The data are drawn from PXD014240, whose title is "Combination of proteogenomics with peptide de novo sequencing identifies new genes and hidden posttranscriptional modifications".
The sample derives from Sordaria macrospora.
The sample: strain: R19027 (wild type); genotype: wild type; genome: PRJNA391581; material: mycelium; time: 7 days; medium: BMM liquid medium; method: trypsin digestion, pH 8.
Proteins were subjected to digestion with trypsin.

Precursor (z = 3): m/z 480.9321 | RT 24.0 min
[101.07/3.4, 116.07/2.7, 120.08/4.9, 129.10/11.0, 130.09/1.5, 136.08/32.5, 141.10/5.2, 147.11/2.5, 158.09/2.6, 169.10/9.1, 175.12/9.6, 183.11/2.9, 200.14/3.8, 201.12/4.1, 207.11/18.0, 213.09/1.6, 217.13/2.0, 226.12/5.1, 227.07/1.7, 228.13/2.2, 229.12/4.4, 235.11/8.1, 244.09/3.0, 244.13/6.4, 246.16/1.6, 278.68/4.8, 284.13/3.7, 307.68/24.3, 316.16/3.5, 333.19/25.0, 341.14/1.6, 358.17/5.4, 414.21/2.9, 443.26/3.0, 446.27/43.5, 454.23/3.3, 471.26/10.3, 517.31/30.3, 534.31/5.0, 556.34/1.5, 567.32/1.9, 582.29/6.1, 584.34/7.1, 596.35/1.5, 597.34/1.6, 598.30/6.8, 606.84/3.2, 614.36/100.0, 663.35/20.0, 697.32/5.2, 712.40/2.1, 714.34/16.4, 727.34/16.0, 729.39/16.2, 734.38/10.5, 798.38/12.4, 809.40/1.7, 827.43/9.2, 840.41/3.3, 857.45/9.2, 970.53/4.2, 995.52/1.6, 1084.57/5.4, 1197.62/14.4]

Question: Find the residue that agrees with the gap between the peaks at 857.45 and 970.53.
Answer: Subtraction gives 113.08, which matches the residue mass of leucine or isoleucine (L/I) (113.08).

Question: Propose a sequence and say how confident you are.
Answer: IDKNIQDPALSAR
Probability correct: 99%

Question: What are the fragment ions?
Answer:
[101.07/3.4 immonium Q, 116.07/2.7 ?, 120.08/4.9 ?, 129.10/11.0 ?, 130.09/1.5 ?, 136.08/32.5 ?, 141.10/5.2 int. PA-CO, 147.11/2.5 ?, 158.09/2.6 y1-NH3, 169.10/9.1 int. PA, 175.12/9.6 y1, 183.11/2.9 ?, 200.14/3.8 int. NI-CO, 201.12/4.1 a2, 207.11/18.0 ?, 213.09/1.6 int. DP, 217.13/2.0 ?, 226.12/5.1 ?, 227.07/1.7 ?, 228.13/2.2 int. NI, 229.12/4.4 b2, 235.11/8.1 ?, 244.09/3.0 int. QD, 244.13/6.4 int. DK, 246.16/1.6 y2, 278.68/4.8 ?, 284.13/3.7 int. DPA, 307.68/24.3 y6^2+, 316.16/3.5 y3-NH3, 333.19/25.0 y3, 341.14/1.6 int. QDP, 358.17/5.4 int. DKN, 414.21/2.9 b7^2+, 443.26/3.0 a4, 446.27/43.5 y4, 454.23/3.3 b4-NH3, 471.26/10.3 b4, 517.31/30.3 y5, 534.31/5.0 ?, 556.34/1.5 a5, 567.32/1.9 b5-NH3, 582.29/6.1 ?, 584.34/7.1 b5, 596.35/1.5 y6-H2O, 597.34/1.6 y6-NH3, 598.30/6.8 ?, 606.84/3.2 y11^2+, 614.36/100.0 y6, 663.35/20.0 ?, 697.32/5.2 ?, 712.40/2.1 b6, 714.34/16.4 ?, 727.34/16.0 ?, 729.39/16.2 y7, 734.38/10.5 ?, 798.38/12.4 ?, 809.40/1.7 ?, 827.43/9.2 b7, 840.41/3.3 ?, 857.45/9.2 y8, 970.53/4.2 y9, 995.52/1.6 b9, 1084.57/5.4 y10, 1197.62/14.4 ?]

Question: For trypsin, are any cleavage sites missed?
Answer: missed=1; after K3.

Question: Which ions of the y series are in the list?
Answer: y1, y2, y3, y4, y5, y6, y7, y8, y9, y10 and y11.

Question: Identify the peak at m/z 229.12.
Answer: mz=229.12; ion=b2; description=the first 2 residues (ID), charge 1+